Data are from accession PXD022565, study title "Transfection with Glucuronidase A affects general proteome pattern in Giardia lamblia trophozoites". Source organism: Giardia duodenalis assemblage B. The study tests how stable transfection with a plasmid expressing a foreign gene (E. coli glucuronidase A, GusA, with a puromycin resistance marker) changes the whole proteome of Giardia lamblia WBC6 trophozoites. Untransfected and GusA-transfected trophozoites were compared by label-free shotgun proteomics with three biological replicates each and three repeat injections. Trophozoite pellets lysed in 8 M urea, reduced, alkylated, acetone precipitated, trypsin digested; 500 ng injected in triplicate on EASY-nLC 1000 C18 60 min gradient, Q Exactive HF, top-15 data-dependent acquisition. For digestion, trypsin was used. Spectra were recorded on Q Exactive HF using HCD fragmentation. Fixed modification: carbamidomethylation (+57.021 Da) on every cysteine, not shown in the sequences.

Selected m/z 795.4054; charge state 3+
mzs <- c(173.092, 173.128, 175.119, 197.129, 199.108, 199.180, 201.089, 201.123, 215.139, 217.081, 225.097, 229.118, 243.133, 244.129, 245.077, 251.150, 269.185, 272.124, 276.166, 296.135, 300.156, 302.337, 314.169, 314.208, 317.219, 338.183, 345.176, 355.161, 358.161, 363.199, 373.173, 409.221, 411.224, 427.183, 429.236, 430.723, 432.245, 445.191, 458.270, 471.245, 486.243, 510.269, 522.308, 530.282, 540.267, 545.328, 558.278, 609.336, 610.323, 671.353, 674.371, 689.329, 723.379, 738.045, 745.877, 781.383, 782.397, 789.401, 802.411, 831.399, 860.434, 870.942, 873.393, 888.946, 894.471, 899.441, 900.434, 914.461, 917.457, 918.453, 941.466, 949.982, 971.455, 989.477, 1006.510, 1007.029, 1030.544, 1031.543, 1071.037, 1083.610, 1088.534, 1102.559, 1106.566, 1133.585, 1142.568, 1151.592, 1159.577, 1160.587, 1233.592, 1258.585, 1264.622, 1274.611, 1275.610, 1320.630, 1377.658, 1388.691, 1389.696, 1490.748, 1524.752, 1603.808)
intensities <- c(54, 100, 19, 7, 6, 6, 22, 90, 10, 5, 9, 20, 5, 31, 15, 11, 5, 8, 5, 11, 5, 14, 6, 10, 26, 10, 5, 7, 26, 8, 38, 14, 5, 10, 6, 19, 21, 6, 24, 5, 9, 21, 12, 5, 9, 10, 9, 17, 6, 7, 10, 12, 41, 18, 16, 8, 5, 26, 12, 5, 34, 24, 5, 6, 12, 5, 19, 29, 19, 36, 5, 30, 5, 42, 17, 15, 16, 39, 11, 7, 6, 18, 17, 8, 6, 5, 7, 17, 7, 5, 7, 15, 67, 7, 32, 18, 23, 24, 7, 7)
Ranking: {"TAAEIASHLLGSMIEHNVFSTR": "99%"}
PTMs: none
Calculated mass: 2383.1954 Da
Error: -0.4 ppm
Cleavages seen: 20 of 21
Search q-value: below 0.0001
Measured neutral mass: 2383.194 Da
Order not shown by the fragments: T1-A2
Fragment annotation: 173.09 [b_2], 989.48 [y_8], 723.38 [y_6], 373.17 [b_4], 860.43 [y_7], 1377.66 [y_12], 244.13 [b_3], 949.98 [y_17²⁺], 914.46 [y_16²⁺], 789.40 [precursor-H2O³⁺], 870.94 [y_15²⁺], 1490.75 [y_13], 201.09 [int(AE)], 510.27 [y_4], 175.12 [y_1], 430.72 [y_7²⁺], 738.05 [y_20³⁺], 1102.56 [y_9], 1006.51 [y_18²⁺], 1106.57 [y_20²⁺], 609.34 [y_5], 745.88 [y_13²⁺], 409.22 [int(IASH)], 894.47 [b_9], 802.41 [y_14²⁺], 689.33 [y_12²⁺], 251.15 [int(HL)], 1071.04 [y_19²⁺], 296.14 [int(ASH)], 338.18 [int(SHL)], 215.14 [int(EI-CO)], 225.10 [int(SH)], 486.24 [y_8-H2O²⁺], 363.20 [y_3], 1133.59 [b_12-H2O], 272.12 [int(AAE)], 781.38 [b_8], 1524.75 [b_15], 355.16 [b_4-H2O], 1264.62 [b_13-H2O], 1233.59 [y_10], 1603.81 [y_14], 1320.63 [y_11], 314.17 [int(AEI)], 276.17 [y_2], 941.47 [y_17-NH3²⁺], 1151.59 [b_12], 243.13 [int(EI)], 345.18 [a_4], 971.46 [y_8-H2O]
Another precursor seems to contribute: SLIDELQDEIDGLK (2+), giving 201.12 [b_2], 314.21 [b_3], 317.22 [y_3], 429.24 [b_4], 432.25 [y_4], 545.33 [y_5], 558.28 [b_5], 674.37 [y_6], 917.46 [y_8], 1030.54 [y_9], 1159.58 [y_10], 1274.61 [y_11]